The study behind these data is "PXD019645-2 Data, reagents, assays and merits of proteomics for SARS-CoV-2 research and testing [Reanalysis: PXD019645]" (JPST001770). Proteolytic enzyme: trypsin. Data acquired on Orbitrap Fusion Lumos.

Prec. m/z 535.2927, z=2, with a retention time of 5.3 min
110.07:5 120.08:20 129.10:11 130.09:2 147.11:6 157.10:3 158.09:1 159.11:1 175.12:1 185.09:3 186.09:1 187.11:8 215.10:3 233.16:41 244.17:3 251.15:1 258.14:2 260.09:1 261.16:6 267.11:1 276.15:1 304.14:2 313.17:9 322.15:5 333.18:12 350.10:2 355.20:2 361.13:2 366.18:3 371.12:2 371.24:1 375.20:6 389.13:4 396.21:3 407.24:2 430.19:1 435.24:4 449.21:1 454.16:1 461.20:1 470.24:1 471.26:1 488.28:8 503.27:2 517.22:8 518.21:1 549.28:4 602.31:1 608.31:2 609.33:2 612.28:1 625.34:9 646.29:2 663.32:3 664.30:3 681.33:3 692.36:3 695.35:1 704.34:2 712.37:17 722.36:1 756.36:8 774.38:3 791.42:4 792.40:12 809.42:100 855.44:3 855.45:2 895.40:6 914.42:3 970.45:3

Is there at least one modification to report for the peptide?
Nope.

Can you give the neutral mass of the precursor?
Using (m/z − 1.00728) × 2, the mass is 1068.571 Da.

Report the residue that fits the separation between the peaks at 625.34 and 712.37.
The observed gap, 87.03, agrees with the residue mass of serine (S), 87.03.

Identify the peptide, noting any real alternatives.
FIPSHLNNK
Estimated confidence: very high
Close rivals: n/a

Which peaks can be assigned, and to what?
y1 at 147.11 | y3 at 375.20 | y4 at 488.28 | y5 at 625.34 | y5^2 at 313.17 | y6 at 712.37 | b2 at 261.16 | b7 at 809.42 | y1-H2O at 129.10 | y1-NH3 at 130.09 | y5-NH3 at 608.31 | y6-NH3 at 695.35 | b7-H2O at 791.42 | b7-NH3 at 792.40 | b7-H2O^2 at 396.21 | a2 at 233.16 | int PS-CO at 157.10 | int PS at 185.09 | int HL at 251.15 | int PSH-H2O at 304.14 | int PSH at 322.15 | int IPSH at 435.24 | int PSHLN at 549.28 | int PSHLNN at 663.32 | imm(H) at 110.07 | imm(F) at 120.08

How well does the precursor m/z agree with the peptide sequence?
The mass error is -0.7 ppm, as the calculated m/z is 535.2931.

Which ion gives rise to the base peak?
The annotation at m/z 809.42 is b7, which stands for the first 7 residues (FIPSHLN), charge 1+.

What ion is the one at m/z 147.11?
At m/z 147.11 the ion is y1, which denotes the last residue (K), charge 1+.